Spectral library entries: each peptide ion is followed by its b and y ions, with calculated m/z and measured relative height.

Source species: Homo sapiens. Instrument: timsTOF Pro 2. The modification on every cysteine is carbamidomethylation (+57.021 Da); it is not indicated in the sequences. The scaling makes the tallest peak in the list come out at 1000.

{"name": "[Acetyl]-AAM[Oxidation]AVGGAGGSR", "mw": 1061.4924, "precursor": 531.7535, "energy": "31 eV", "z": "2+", "peaks": [[332.127, 359, "b3"], [403.165, 338, "b4"], [447.231, 120, "y5"], [502.233, 176, "b5"], [504.252, 204, "y6"], [559.254, 225, "b6"], [561.274, 1000, "y7"], [660.342, 401, "y8"], [731.379, 412, "y9"], [878.415, 250, "y10"], [888.388, 218, "b11"]]}

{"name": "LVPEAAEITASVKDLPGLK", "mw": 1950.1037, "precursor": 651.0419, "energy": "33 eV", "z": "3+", "peaks": [[213.160, 543, "b2"], [317.218, 259, "y3"], [414.271, 228, "y4"], [478.792, 239, "y9++"], [527.355, 300, "y5"], [581.329, 1000, "b6"], [642.382, 122, "y6"], [655.372, 305, "b13++"], [685.898, 249, "y13++"], [721.417, 234, "y14++"], [756.935, 345, "y15++"], [770.477, 254, "y7"], [817.954, 183, "b16++"], [821.457, 548, "y16++"], [869.545, 107, "y8"], [869.983, 655, "y17++"], [956.578, 56, "y9"], [1027.615, 274, "y10"], [1128.662, 167, "y11"], [1241.746, 127, "y12"], [1370.789, 234, "y13"]]}

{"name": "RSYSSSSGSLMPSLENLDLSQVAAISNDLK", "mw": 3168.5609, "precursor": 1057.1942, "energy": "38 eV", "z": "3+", "peaks": [[375.224, 427, "y3"], [407.204, 390, "b3"], [489.267, 346, "y4"], [494.236, 596, "b4"], [576.299, 1000, "y5"], [689.383, 81, "y6"], [755.332, 235, "b7"], [760.420, 390, "y7"], [785.364, 213, "b15++"], [800.931, 456, "y15++"], [812.353, 177, "b8"], [831.457, 448, "y8"], [898.928, 566, "b17++"], [899.385, 162, "b9"], [930.525, 640, "y9"], [956.441, 551, "b18++"], [1012.469, 368, "b10"], [1012.983, 529, "b19++"], [1014.036, 353, "y19++"], [1056.499, 316, "b20++"], [1058.584, 228, "y10"], [1079.557, 463, "y20++"], [1120.529, 228, "b21++"], [1143.510, 309, "b11"], [1145.616, 147, "y11"], [1170.063, 316, "b22++"], [1205.581, 382, "b23++"], [1241.100, 404, "b24++"], [1373.727, 74, "y13"]]}

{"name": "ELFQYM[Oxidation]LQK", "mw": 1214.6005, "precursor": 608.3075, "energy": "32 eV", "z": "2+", "peaks": [[243.134, 655, "b2"], [275.171, 931, "y2"], [390.202, 747, "b3"], [518.261, 322, "b4"], [535.291, 782, "y4"], [681.324, 908, "b5"], [698.354, 678, "y5"], [826.413, 1000, "y6"], [973.481, 540, "y7"]]}

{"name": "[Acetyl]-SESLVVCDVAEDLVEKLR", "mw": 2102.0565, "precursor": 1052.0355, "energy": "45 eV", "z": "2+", "peaks": [[346.124, 930, "b3"], [459.209, 193, "b4"], [545.341, 1000, "y4"], [558.277, 649, "b5"], [657.345, 772, "b6"], [757.493, 877, "y6"], [872.520, 772, "y7"], [1001.563, 702, "y8"], [1072.600, 386, "y9"], [1286.695, 684, "y11"]]}

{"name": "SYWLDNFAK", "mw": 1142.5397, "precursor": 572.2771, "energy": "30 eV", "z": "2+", "peaks": [[251.103, 170, "b2"], [365.218, 172, "y3"], [437.182, 113, "b3"], [479.261, 133, "y4"], [550.266, 167, "b4"], [594.288, 376, "y5"], [665.293, 57, "b5"], [707.372, 415, "y6"], [893.452, 1000, "y7"]]}

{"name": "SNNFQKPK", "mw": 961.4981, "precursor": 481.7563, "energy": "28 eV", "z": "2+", "peaks": [[202.082, 230, "b2"], [244.166, 399, "y2"], [316.125, 218, "b3"], [372.261, 108, "y3"], [463.194, 373, "b4"], [500.319, 710, "y4"], [591.252, 175, "b5"], [647.388, 318, "y5"], [719.347, 53, "b6"], [761.430, 1000, "y6"], [816.400, 153, "b7"], [875.473, 112, "y7"]]}

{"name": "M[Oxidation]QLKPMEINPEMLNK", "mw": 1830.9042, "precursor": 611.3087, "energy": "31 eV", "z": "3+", "peaks": [[261.156, 101, "y2"], [276.101, 292, "b2"], [366.191, 650, "y6++"], [373.190, 97, "b6++"], [374.240, 163, "y3"], [389.185, 198, "b3"], [423.213, 111, "y7++"], [437.712, 258, "b7++"], [479.755, 132, "y8++"], [494.254, 332, "b8++"], [505.280, 258, "y4"], [517.280, 174, "b4"], [544.276, 101, "y9++"], [551.275, 224, "b9++"], [599.802, 115, "b10++"], [614.333, 151, "b5"], [634.323, 295, "y5"], [658.323, 115, "y11++"], [664.323, 74, "b11++"], [722.370, 175, "y12++"], [729.843, 103, "b12++"], [731.376, 1000, "y6"], [745.374, 98, "b6"], [778.912, 132, "y13++"], [786.385, 95, "b13++"], [842.942, 106, "y14++"], [843.407, 61, "b14++"], [845.419, 459, "y7"], [874.416, 458, "b7"], [958.503, 32, "y8"], [987.500, 226, "b8"], [1087.545, 112, "y9"], [1101.543, 143, "b9"], [1218.586, 86, "y10"], [1315.638, 69, "y11"]]}

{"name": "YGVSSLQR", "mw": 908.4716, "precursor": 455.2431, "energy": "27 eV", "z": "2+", "peaks": [[221.092, 115, "b2"], [303.178, 58, "y2"], [320.160, 40, "b3"], [407.193, 53, "b4"], [416.262, 75, "y3"], [503.294, 252, "y4"], [590.326, 1000, "y5"], [607.309, 37, "b6"], [689.394, 248, "y6"], [735.367, 50, "b7"], [746.416, 619, "y7"]]}

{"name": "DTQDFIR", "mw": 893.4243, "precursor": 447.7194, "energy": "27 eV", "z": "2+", "peaks": [[288.203, 221, "y2"], [435.271, 271, "y3"], [550.298, 1000, "y4"], [607.236, 162, "b5"], [678.357, 384, "y5"], [720.320, 192, "b6"], [779.405, 165, "y6"]]}

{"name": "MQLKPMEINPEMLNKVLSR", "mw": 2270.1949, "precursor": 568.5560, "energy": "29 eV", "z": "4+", "peaks": [[375.235, 400, "y3"], [474.303, 313, "y4"], [480.787, 453, "y8++"], [543.278, 640, "b9++"], [593.834, 760, "y10++"], [602.398, 767, "y5"], [650.856, 707, "y11++"], [707.398, 380, "y12++"], [716.441, 267, "y6"], [729.379, 447, "b6"], [771.919, 427, "y13++"], [829.525, 520, "y7"], [837.439, 626, "y14++"], [858.421, 1000, "b7"], [885.966, 227, "y15++"], [960.566, 253, "y8"], [971.505, 247, "b8"], [1089.609, 67, "y9"], [1186.661, 213, "y10"]]}

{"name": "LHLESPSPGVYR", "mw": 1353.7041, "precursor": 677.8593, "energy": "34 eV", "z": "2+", "peaks": [[364.234, 164, "b3"], [580.309, 51, "b5"], [591.325, 84, "y5"], [677.362, 225, "b6"], [678.357, 1000, "y6"], [764.394, 20, "b7"], [775.410, 70, "y7"], [862.442, 47, "y8"], [991.484, 148, "y9"], [1104.568, 43, "y10"]]}

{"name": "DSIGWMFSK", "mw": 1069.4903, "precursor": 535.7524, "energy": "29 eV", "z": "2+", "peaks": [[234.145, 155, "y2"], [373.172, 171, "b4"], [381.213, 240, "y3"], [512.254, 195, "y4"], [559.251, 136, "b5"], [698.333, 229, "y5"], [755.354, 1000, "y6"], [837.360, 119, "b7"], [868.439, 155, "y7"], [955.471, 105, "y8"]]}

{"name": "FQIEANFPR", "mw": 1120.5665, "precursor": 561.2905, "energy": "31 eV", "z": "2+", "peaks": [[272.172, 194, "y2"], [276.134, 203, "b2"], [389.218, 18, "b3"], [419.240, 57, "y3"], [518.261, 78, "b4"], [533.283, 109, "y4"], [589.298, 74, "b5"], [604.320, 294, "y5"], [733.363, 766, "y6"], [846.447, 1000, "y7"], [850.409, 84, "b7"], [974.505, 17, "y8"]]}